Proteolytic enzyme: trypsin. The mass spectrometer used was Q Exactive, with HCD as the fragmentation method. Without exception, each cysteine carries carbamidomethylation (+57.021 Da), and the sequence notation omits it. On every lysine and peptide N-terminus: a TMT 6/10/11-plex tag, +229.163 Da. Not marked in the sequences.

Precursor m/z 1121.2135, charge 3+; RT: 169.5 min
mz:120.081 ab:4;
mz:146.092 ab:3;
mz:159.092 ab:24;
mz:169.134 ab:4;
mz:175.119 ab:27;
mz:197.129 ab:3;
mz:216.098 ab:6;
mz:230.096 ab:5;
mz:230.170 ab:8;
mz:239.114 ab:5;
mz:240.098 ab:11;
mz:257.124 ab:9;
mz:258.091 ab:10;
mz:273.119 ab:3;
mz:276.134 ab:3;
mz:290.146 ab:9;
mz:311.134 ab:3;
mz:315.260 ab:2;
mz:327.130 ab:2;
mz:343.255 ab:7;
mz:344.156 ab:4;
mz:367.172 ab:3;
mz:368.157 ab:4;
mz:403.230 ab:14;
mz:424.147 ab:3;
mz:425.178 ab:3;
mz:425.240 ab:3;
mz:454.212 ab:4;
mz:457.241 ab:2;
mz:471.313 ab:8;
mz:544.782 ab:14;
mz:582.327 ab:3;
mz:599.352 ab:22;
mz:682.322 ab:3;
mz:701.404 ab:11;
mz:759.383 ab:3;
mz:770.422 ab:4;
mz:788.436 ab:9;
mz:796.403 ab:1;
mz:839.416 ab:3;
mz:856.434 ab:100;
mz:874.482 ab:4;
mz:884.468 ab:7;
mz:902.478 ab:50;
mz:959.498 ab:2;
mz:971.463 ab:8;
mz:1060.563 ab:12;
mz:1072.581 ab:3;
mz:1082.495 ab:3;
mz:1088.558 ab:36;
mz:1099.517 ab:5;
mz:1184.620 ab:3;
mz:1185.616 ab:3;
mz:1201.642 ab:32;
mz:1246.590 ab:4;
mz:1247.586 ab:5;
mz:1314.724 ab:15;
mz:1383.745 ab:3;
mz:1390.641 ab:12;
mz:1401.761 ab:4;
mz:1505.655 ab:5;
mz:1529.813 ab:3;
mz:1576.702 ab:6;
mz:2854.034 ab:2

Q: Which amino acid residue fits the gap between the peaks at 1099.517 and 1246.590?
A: The two peaks differ by 147.073; this matches phenylalanine (F), residue mass 147.068.

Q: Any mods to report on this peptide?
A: No.

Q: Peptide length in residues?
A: 27 residues in total.

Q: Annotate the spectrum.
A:
y1 +R	175.119
y2 +D	290.146
y3 +L	403.230
y5 +PV	599.352
y6 +C	759.383
y7 +P	856.434
y8 +D	971.463
y9 +Q	1099.517
y10 +F	1246.590
y12 +GS	1390.641
y14 +AD	1576.702
b1 +L	343.255
b2 +Q	471.313
b4 +ET	701.404
b5 +S	788.436
b6 +N	902.478
b7 +W	1088.558
b8 +L	1201.642
b9 +L	1314.724
b10 +S	1401.761
b11 +Q	1529.813
y2-NH3	273.119
y5-NH3	582.327
y9-NH3	1082.495
b5-H2O	770.422
b6-H2O	884.468
b8-NH3	1184.620
b10-H2O	1383.745
a1	315.260
a6	874.482
a7	1060.563
int. PV-CO	169.134
int. PV	197.129
int. SQ	216.098
int. PC-CO	230.096
int. QQ	257.124
int. PC	258.091
int. FQ	276.134
int. SQQ	344.156
int. PVLD	425.240
int. PCPV	454.212
int. LSQQ	457.241
int. PCPVLD	682.322
F immonium	120.081
W immonium	159.092
cleaved tag	230.170
b8-NH3 isotope	1185.616
y10 isotope	1247.586

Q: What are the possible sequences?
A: LQETSNWLLSQQQADGSFQDPCPVLDR
Estimated confidence: 99%
Runners-up: nothing close

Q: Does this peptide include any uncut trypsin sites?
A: None were missed.

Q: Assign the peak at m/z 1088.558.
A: The peak at m/z 1088.558 is the ion b7, which here means the first 7 residues (LQETSNW), charge 1+.

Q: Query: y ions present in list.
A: y1, y2, y3, y5, y6, y7, y8, y9, y10, y12 and y14.

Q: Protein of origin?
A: Complement C4-A (C4A, P0C0L4), residues 1100 to 1126.